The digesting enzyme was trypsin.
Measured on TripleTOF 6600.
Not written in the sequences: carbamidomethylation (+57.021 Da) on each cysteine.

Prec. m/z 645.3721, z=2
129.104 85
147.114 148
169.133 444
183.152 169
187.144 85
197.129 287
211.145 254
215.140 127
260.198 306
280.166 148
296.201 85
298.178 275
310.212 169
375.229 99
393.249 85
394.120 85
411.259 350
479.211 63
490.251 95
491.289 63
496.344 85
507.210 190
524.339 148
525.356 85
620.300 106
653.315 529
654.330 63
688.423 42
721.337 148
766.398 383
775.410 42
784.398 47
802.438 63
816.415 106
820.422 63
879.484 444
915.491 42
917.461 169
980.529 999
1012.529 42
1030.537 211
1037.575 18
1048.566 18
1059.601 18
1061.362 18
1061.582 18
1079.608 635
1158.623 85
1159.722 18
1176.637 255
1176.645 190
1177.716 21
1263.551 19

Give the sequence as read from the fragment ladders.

The precursor sits at m/z 645.3721 with charge 2+, so the neutral mass is 1288.730 Da.

With water plus a proton (19.018) as the starting point, the y ladder from the C-terminus reads:
y1 147.114: +128.096 = K
y2 260.198: +113.084 = L/I
y3 375.229: +115.031 = D
y4 490.251: +115.022 = D
y5 653.315: +163.064 = Y
y6 766.398: +113.083 = L/I
y7 879.484: +113.086 = L/I
y8 980.529: +101.045 = T
y9 1079.608: +99.079 = V
y10 1176.645: +97.037 = P
Step from the last y ion to MH+: 113.09 = L/I

b ions, from the N-terminus, starting at a proton (1.007):
b2 211.145: +210.138 = a gap that could be L/I + P
b3 310.212: +99.067 = V
b4 411.259: +101.047 = T
b5 524.339: +113.080 = L/I
b ion 1030.537: +506.198 = a gap of unknown composition
MH+ minus water minus the last b ion: 241.19 = a gap that could be K + L/I

Matched peptide: IPVTLIYDDIK. Calculated mass: 1288.728 Da. The steps do not tell L from I, so the letters chosen there are not shown by the ladders.

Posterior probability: 99%
Fragment ions:
mz,ion
147.114,y1
169.133,internal PV-28
183.152,a2
187.144,internal TL-28
197.129,internal PV
211.145,b2
215.140,internal TL
260.198,y2
280.166,internal PVT-18
298.178,internal PVT
310.212,b3
375.229,y3
393.249,b4-18
411.259,b4
490.251,y4
491.289,internal TLIY
507.210,internal IYDD
524.339,b5
653.315,y5
766.398,y6
879.484,y7
980.529,y8
1012.529,b9-18
1030.537,b9
1061.582,y9-18
1079.608,y9
1176.645,y10